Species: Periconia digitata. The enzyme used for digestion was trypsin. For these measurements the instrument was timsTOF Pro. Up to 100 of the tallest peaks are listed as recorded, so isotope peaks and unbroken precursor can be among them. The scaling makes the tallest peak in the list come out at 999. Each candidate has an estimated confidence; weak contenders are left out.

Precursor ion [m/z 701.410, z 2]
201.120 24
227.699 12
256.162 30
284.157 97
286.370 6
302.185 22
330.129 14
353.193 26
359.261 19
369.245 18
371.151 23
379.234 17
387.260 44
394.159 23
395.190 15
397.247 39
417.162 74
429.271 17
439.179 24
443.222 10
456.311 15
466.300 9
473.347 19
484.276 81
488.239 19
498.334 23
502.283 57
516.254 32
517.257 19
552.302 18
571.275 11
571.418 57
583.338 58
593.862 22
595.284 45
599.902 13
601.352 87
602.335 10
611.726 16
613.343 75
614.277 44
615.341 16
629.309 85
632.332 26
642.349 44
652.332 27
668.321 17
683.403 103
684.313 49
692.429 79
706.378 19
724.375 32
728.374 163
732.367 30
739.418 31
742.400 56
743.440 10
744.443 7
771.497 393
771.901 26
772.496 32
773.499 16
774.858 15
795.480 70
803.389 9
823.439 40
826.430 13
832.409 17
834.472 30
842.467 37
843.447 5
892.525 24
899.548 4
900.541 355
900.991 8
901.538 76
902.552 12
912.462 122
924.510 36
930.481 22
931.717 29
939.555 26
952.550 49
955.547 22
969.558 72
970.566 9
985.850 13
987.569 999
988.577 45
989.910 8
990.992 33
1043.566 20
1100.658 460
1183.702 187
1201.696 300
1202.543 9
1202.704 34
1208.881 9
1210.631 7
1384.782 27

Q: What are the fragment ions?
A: y3+ = 359.261, y5+ = 571.418, y7+ = 771.497, y8+ = 900.541, y9+ = 987.569, y10+ = 1100.658, y11+ = 1201.696, y11++ = 601.352, b2+ = 201.120, b5+ = 502.283, b9+ = 930.481, b10+ = 1043.566, y9-H2O+ = 969.558, y11-H2O+ = 1183.702, b3-H2O+ = 284.157, b4-H2O+ = 397.247, b5-H2O+ = 484.276, b9-H2O+ = 912.462, internal-EAE = 330.129, internal-SEAE = 417.162, y7+ 13C = 772.496, y7+ 13C2 = 773.499, y8+ 13C = 901.538, y9-H2O+ 13C = 970.566, y9+ 13C = 988.577, y11+ 13C = 1202.704

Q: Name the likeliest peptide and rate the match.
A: {"SLTLSEAEVLVLK": 0.99}